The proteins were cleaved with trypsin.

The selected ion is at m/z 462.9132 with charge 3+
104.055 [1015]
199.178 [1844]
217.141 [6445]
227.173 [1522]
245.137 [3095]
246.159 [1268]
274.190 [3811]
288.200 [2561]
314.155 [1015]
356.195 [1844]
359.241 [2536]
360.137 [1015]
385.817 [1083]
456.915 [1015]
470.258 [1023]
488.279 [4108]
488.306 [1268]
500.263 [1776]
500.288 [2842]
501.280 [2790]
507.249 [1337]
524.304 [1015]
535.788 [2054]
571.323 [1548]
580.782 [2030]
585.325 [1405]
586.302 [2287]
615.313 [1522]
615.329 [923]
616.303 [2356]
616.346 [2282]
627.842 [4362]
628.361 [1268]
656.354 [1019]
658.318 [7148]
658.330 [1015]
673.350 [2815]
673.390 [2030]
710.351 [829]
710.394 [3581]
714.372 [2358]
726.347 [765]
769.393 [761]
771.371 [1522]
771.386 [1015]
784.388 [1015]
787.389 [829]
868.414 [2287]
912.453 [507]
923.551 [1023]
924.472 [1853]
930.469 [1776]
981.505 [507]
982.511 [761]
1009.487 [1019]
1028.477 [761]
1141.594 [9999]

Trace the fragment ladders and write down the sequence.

The precursor is at m/z 462.9132, its charge is 3+, and its neutral mass is 1385.718 Da.

Here is the y series, read from the C-terminus and starting from water plus a proton (19.018):
y2 246.159: +227.141 = perhaps A + R, or L/I + N, or Q + V (order unknown)
y3 359.241: +113.082 = L/I
y4 488.279: +129.038 = E
y5 616.346: +128.067 = Q
y6 673.350: +57.004 = G
y8 930.469: +257.119 = perhaps A + W, or E + K, or E + Q (order unknown)
Gap between the last y ion and the whole peptide (MH+): 456.26 = an unresolved gap

In the b series, reading runs from the N-terminus and begins at a proton (1.007):
b2 227.173: +226.166 = maybe L/I + L/I
b ion 586.302: +359.129 = an unresolved gap
b ion 714.372: +128.070 = Q
b ion 771.386: +57.014 = G
b ion 1028.477: +257.091 = perhaps C(+57.02) + P, or E + Q (order unknown)
Gap between the last b ion and the whole peptide (MH+, less water): 340.24 = an unresolved gap

Given the precursor mass, the b ion at 227.173 and the y ion at 930.469 break bonds that are 230.09 apart: perhaps E + T, or M + V (order unknown)
Given the precursor mass, the b ion at 586.302 and the y ion at 930.469 break bonds that are 129.04 apart: E

Result: {226.166}{230.09}EQGQEL{227.141}, incomplete where a mass is shown. Any L could be I.

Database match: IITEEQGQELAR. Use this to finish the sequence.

The gap of 226.166 is II, calculated 226.168.
The gap of 230.09 is TE, calculated 230.090.
The gap of 227.141 is AR, calculated 227.138.
Whole peptide: calculated 1385.715 Da, measured 1385.718.

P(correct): 99%
Fragment annotation: 199.178 [a2], 227.173 [b2], 246.159 [y2], 359.241 [y3], 456.915 [precursor-18^3], 488.279 [y4], 580.782 [y10^2], 586.302 [b5], 616.346 [y5], 673.350 [y6], 714.372 [b6], 771.386 [b7], 784.388 [y7-17], 912.453 [y8-18], 930.469 [y8], 1028.477 [b9], 1141.594 [b10]